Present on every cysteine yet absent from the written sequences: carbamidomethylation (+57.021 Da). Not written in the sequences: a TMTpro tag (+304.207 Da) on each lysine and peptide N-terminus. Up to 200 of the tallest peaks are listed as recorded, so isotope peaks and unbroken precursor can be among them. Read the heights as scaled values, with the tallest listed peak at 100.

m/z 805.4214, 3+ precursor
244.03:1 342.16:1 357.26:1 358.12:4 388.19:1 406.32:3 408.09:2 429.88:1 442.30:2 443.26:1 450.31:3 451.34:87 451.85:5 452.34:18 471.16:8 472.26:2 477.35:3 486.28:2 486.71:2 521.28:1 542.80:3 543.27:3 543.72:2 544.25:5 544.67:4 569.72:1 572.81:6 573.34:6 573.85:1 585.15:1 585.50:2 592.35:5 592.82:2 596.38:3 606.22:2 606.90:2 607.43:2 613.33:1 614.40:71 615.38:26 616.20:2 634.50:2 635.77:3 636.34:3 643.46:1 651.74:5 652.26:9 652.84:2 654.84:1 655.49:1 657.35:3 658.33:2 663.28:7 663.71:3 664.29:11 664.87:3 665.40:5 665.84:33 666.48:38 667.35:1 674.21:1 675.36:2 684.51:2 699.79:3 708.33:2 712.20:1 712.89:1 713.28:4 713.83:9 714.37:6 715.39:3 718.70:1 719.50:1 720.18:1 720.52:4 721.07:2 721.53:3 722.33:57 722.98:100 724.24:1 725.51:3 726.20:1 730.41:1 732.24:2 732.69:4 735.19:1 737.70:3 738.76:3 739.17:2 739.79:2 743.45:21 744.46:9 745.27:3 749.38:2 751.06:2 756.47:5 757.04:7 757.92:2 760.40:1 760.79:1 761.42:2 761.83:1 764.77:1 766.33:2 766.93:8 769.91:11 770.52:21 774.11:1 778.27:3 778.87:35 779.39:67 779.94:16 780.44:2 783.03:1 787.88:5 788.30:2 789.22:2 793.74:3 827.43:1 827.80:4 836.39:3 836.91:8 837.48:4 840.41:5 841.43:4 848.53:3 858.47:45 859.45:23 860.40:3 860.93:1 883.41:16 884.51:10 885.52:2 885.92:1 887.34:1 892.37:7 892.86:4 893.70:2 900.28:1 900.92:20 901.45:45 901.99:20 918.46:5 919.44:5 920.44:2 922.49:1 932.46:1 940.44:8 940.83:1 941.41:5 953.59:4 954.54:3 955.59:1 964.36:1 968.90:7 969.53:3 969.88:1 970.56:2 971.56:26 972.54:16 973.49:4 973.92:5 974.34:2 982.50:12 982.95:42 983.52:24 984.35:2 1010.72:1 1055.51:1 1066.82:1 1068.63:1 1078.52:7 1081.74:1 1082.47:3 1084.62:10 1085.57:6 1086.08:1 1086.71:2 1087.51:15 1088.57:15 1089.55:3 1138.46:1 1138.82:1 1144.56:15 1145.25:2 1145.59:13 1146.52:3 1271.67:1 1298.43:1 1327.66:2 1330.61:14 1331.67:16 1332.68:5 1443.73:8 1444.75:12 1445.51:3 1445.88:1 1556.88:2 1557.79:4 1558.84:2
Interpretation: TADAGYGFGWLLDEYK
Confidence: confident, 99%
Close rivals: none
Modifications: only the fixed ones | Chemical formula: C101[13C]14H166N20[15N]4O32 | Explained intensity: 49% | Cleavages seen: 15 of 15 | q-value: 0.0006 | Source protein: Peptidase S8/S53 domain-containing protein (KY5_5080, A0A291QEW0) | Residues: 738-753 | Taxon: Streptomyces formicae | Precursor neutral mass: 2413.242 Da
Annotation: 451.34: y1, 614.40: y2, 743.45: y3, 858.47: y4, 971.56: y5, 1084.62: y6, 664.29: y8 2+, 969.53: y14 2+, 406.32: b1, 477.35: b2, 592.35: b3, 663.28: b4, 720.52: b5, 883.41: b6, 940.44: b7, 1087.51: b8, 544.25: b8 2+, 1144.56: b9, 572.81: b9 2+, 1330.61: b10, 665.84: b10 2+, 1443.73: b11, 722.33: b11 2+, 779.39: b12 2+, 836.91: b13 2+, 900.92: b14 2+, 982.95: b15 2+, 596.38: y2-H2O, 840.41: y4-H2O, 953.59: y5-H2O, 769.91: b12-H2O 2+, 713.83: b11-H2O 2+ or b11-NH3 2+, 615.38: y2 iso1, 744.46: y3 iso1, 859.45: y4 iso1, 884.51: b6 iso1, 972.54: y5 iso1, 1085.57: y6 iso1

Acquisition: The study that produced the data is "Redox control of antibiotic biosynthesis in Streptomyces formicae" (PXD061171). Biological source: Streptomyces formicae. Experimental condition: material: whole-cell biomass; medium: SFM agar; time: 5 days growth. Enzyme: trypsin. Instrument: Orbitrap Eclipse; fragmentation: CID. MS2 resolution: low (0.5 m/z tolerance).